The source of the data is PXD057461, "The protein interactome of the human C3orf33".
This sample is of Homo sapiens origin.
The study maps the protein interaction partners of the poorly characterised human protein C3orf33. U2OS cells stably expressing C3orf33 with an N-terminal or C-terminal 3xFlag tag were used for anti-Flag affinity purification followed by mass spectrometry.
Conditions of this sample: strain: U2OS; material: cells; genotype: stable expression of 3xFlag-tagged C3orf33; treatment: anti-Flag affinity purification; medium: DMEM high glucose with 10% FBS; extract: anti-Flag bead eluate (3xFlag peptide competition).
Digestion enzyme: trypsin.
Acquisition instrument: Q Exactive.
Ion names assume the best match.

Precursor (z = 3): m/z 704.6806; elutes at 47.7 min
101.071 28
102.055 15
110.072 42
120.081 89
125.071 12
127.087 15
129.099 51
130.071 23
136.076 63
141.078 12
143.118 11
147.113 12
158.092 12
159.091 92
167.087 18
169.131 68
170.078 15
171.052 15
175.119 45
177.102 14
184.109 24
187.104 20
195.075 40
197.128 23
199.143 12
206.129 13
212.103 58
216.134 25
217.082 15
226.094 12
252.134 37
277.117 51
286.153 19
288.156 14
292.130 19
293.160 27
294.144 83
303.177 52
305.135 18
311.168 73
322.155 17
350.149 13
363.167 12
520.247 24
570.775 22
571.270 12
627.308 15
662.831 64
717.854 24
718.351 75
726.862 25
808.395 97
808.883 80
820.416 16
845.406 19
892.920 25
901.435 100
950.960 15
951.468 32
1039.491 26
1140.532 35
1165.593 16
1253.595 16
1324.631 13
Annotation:
901.435,y14^2
808.395,y13^2
159.091,W immonium
294.144,b3-NH3
718.351,y12-NH3^2
311.168,b3
662.831,b11^2
136.076,Y immonium
212.103,b2
303.177,y2
175.119,y1
110.072,H immonium
195.075,b2-NH3
1140.532,y9
951.468,y15^2 13C
101.071,Q immonium
293.160,b3-H2O
1039.491,y8
726.862,y12^2
892.920,y14-NH3^2
717.854,y12-H2O^2
520.247,y8^2
184.109,a2
197.128,int. PV
570.775,y9^2
292.130,int. YQ
845.406,y7
286.153,y2-NH3
322.155,int. WY-CO
950.960,y15^2
627.308,y10^2
102.055,E immonium
1324.631,b11
350.149,int. WY
158.092,y1-NH3
363.167,int. YQA
Putative peptide: NPVWYQALTH(+57.02)GLNEEQR
Certainty: 0.80